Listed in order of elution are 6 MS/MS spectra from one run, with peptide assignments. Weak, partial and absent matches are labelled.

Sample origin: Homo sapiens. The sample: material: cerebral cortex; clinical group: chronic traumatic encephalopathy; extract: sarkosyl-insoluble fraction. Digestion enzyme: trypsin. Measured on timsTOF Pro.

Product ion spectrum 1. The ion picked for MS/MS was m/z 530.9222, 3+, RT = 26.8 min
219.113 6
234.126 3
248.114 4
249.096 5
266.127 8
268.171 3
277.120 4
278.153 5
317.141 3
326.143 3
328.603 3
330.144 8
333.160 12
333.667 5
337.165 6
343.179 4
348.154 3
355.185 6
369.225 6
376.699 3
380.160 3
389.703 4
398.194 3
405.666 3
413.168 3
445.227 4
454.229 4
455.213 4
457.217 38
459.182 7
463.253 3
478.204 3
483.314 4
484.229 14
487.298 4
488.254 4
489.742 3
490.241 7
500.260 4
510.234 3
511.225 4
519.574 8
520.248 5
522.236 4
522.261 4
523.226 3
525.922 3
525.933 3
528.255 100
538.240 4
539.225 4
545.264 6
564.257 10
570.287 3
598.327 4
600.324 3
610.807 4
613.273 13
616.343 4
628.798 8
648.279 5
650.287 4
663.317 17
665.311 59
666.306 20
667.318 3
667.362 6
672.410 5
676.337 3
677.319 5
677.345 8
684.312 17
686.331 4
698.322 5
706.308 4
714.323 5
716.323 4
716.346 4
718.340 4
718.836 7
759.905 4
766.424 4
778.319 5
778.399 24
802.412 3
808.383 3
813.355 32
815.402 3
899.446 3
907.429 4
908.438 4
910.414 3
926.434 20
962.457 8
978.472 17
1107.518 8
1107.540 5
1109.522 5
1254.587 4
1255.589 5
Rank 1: HQAFEAELHANAD[-18.0106]R
Confidence in the match: good
Modified residues: dehydration on D13 | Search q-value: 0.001 | Source protein: Spectrin alpha chain, non-erythrocytic 1 (SPTAN1, Q13813) | Order taken from the database: H1-Q2, A12-R14
Annotated peaks:
528.255  y_5
665.311  y_6
457.217  y_4
813.355  b_7
778.399  y_7
926.434  b_8
666.306  b_6-H2O
663.317  y_12^2+
978.472  y_9
684.312  b_6
484.229  b_4
613.273  b_5
333.160  y_6^2+
266.127  b_2
1107.518  y_10
330.144  AFE-H2O internal
718.836  y_13-NH3^2+
545.264  y_10-H2O^2+
337.165  b_3
219.113  AF internal
1255.589  y_11 isotope
648.279  y_6-NH3
249.096  b_2-NH3
389.703  y_7^2+
908.438  b_8-H2O
718.340  y_13-H2O^2+
248.114  b_2-H2O
1254.587  y_11
455.213  b_8-NH3^2+
343.179  y_3
907.429  y_8
277.120  FE internal
454.229  y_8^2+
511.225  y_5-NH3
326.143  y_3-NH3
510.234  y_5-H2O
348.154  AFE internal
489.742  y_9^2+

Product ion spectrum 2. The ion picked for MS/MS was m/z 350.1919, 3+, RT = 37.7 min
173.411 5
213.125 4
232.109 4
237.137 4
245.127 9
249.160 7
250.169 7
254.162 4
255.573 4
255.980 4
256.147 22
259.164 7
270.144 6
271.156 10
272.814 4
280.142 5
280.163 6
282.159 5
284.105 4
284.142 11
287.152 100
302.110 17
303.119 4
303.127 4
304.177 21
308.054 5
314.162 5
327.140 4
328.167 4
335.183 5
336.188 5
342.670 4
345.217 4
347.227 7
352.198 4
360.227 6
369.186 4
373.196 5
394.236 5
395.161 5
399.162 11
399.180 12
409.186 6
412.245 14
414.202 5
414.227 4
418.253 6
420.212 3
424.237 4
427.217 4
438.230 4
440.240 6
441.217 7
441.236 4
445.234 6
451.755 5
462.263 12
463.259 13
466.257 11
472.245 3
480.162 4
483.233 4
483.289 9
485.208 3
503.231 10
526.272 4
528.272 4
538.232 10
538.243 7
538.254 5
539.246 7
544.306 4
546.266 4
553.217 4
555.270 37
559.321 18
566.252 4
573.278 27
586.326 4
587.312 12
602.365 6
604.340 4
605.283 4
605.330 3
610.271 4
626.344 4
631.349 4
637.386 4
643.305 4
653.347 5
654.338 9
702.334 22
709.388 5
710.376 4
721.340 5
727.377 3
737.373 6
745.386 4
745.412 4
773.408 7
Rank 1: unknown

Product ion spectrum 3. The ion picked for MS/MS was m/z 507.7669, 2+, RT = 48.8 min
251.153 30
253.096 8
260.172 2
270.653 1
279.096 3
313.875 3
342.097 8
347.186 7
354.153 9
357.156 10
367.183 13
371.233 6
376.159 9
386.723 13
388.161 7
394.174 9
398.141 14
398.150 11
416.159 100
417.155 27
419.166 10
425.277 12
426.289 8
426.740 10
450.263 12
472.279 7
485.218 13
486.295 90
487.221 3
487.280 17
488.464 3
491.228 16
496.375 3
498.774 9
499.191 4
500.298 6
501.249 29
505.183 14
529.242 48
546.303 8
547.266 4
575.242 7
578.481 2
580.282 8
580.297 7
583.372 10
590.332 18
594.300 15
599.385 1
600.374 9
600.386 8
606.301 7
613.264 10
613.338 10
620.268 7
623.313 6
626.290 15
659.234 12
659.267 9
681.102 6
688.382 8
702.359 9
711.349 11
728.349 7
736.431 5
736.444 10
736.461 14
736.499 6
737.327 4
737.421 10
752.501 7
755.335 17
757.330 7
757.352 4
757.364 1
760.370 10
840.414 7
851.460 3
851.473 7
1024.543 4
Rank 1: YDHLPELK
Confidence in the match: firm
Modified residues: none | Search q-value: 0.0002 | Source protein: Glycogen phosphorylase, brain form (PYGB, P11216) | Specificity: one end was not made by the enzyme | Order taken from the database: L7-K8
Annotated peaks:
416.159  b_3
486.295  y_4
529.242  b_4
501.249  a_4
755.335  b_6
626.290  b_5
398.150  b_3-H2O
388.161  a_3
371.233  y_3-H2O
736.431  y_6
737.327  b_6-H2O
279.096  b_2
851.460  y_7
599.385  y_5

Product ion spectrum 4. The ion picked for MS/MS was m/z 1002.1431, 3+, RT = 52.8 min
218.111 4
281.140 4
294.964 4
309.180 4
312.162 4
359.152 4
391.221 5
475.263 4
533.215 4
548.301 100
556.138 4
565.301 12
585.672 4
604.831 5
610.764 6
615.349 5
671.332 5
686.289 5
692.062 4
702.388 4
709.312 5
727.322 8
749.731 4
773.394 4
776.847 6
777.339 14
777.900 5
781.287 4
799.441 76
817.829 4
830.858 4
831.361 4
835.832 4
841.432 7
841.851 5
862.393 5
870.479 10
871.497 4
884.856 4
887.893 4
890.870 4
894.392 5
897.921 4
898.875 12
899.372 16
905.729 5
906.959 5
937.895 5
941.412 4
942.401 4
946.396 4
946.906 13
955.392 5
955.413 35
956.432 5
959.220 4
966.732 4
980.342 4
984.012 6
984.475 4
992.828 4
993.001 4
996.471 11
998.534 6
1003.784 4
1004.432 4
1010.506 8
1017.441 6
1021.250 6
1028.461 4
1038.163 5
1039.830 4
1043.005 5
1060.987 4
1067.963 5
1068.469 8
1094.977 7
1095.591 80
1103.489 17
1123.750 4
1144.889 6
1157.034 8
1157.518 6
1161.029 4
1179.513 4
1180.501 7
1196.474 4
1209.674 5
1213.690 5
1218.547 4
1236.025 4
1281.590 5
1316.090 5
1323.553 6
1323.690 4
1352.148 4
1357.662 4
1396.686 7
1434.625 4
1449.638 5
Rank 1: SYGHSPTTANYGSQTEDLPQAPSGLAAAGR
Confidence in the match: good
Modified residues: none | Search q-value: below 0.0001 | Source protein: Protein bassoon (BSN, Q9UPA5) | Specificity: one end was not made by the enzyme | Order taken from the database: S1-T8, A9-Y11, G12-S13, Q14-T15, G24-A26, A27-R30
Annotated peaks:
548.301  y_12^2+
1095.591  y_12
799.441  y_9
955.413  b_18^2+
1103.489  b_21^2+
899.372  b_17^2+ isotope
946.906  b_18-NH3^2+
898.875  b_17^2+
996.471  prec-NH3^3+
870.479  y_10
1068.469  b_20^2+ isotope
1094.977  b_21-NH3^2+
841.432  y_17^2+
998.534  y_11
776.847  b_15^2+
1323.553  b_13
1043.005  y_21-H2O^2+
615.349  y_7
391.221  y_9-H2O^2+
1316.090  b_26^2+
1067.963  b_20^2+
604.831  y_13^2+
1179.513  b_11
702.388  y_8
831.361  b_8
1323.690  y_14
946.396  b_18-H2O^2+

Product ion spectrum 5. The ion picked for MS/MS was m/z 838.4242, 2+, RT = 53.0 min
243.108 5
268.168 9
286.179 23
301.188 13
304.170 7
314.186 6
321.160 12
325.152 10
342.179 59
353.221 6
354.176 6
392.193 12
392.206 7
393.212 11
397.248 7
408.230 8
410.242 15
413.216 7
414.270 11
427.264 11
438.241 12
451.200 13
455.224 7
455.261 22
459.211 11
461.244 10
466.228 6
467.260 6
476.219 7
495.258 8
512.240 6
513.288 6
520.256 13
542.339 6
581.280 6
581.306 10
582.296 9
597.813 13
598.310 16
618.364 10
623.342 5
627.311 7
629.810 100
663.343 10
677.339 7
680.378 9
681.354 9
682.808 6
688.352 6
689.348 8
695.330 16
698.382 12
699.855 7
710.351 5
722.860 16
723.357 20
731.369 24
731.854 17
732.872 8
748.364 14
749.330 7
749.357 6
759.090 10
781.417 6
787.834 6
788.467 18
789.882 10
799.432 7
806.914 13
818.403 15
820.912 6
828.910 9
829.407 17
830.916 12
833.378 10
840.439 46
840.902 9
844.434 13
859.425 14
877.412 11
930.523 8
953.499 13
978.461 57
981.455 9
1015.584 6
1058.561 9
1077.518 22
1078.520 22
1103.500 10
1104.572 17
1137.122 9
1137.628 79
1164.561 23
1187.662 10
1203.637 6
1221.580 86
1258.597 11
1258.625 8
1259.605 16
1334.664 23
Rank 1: VNQIGSVTES[+27.9949]IQAC[+71.0371]K
Confidence in the match: tentative
Alternatives: VNQIGSVTES[+27.9949]LQAC[+71.0371]K, tentative
Leucine and isoleucine cannot be told apart here.
Annotated peaks (best match):
1221.580  y_11
342.179  b_3
978.461  y_8
1164.561  y_10
1334.664  y_12
1078.520  y_9 isotope
455.261  b_4
1077.518  y_9
723.357  y_13-NH3^2+
829.407  prec-H2O^2+
731.854  y_13^2+
722.860  y_13-H2O^2+
748.364  y_6
520.256  y_4
321.160  y_2
392.193  y_3
698.382  b_7
438.241  b_4-NH3
877.412  y_7
459.211  TES[+27.9949]I internal
427.264  a_4
581.306  b_6-H2O
325.152  b_3-NH3
582.296  b_6-NH3
680.378  b_7-H2O
681.354  b_7-NH3
495.258  b_5-NH3
413.216  NQIG internal
799.432  b_8
314.186  a_3
781.417  b_8-H2O

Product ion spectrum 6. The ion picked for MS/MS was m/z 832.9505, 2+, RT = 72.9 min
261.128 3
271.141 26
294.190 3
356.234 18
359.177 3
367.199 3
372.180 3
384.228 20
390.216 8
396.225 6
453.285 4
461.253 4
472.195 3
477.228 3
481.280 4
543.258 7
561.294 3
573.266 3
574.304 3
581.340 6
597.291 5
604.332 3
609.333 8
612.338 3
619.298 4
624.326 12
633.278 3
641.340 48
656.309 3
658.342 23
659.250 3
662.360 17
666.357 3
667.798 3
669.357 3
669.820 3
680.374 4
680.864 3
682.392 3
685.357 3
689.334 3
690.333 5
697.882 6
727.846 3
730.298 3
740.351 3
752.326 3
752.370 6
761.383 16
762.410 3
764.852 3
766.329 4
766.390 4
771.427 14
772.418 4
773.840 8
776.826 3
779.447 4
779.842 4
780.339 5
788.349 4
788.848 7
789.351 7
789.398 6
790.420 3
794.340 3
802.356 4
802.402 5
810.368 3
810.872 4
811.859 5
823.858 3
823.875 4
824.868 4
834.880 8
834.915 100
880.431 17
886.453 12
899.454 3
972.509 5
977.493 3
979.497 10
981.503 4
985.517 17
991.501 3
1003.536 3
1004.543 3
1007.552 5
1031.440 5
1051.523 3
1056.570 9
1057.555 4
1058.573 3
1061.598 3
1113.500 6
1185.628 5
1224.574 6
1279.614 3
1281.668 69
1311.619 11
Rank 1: GVNLPGAAVDLPAVS[+27.9949]EK
Confidence in the match: fair
Annotated peaks:
1281.668  y_13
641.340  y_13^2+
271.141  b_3
658.342  y_6
384.228  b_4
985.517  y_9
662.360  b_8-H2O
771.427  y_7
886.453  y_8
1056.570  y_10
609.333  b_7
581.340  a_7
697.882  y_14^2+
396.225  PGAAV internal
1007.552  b_11
453.285  a_5
680.374  b_8
481.280  b_5
779.447  b_9
367.199  b_4-NH3
561.294  y_5
762.410  b_9-NH3